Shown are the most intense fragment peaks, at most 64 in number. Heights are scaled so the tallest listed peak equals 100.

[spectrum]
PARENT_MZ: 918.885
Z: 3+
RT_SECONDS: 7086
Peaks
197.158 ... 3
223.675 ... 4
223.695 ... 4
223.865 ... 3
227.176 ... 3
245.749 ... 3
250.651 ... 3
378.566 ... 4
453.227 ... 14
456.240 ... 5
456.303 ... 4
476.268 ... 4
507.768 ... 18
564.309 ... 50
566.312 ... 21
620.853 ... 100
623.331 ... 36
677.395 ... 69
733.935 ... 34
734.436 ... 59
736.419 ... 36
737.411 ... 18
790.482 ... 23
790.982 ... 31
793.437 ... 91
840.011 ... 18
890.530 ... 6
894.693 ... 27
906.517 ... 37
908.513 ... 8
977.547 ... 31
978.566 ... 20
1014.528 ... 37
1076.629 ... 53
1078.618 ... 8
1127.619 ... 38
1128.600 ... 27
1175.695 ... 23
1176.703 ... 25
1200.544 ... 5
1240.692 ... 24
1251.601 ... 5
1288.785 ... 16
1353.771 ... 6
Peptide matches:
#1 IPSIATGM[+15.9949]VGALLLLLVVALGIGLFMR (prob. 98%)
Modifications: oxidation on M8 | Matched intensity: 47% | Species: Homo sapiens | Observed mass: 2753.633 Da
What each peak is:
internal LL	227.176
y3	453.227
y4	566.312
y5	623.331
y6	736.419
y7	793.437
y8	906.517
y9	977.547
b11	1014.528
y10	1076.629
b12	1127.619
y11	1175.695
b13-CH4SO	1176.703
b13	1240.692
y12	1288.785
b14	1353.771

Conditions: Species: Homo sapiens. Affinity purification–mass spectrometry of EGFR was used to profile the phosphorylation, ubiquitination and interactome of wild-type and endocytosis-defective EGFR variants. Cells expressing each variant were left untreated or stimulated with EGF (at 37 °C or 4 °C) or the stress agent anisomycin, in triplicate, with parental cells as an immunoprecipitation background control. Sample details: material: cells; treatment: EGF; extract: EGFR immunoprecipitate; method: AP-MS, Q Exactive. The protease here was trypsin. Fragmentation: HCD.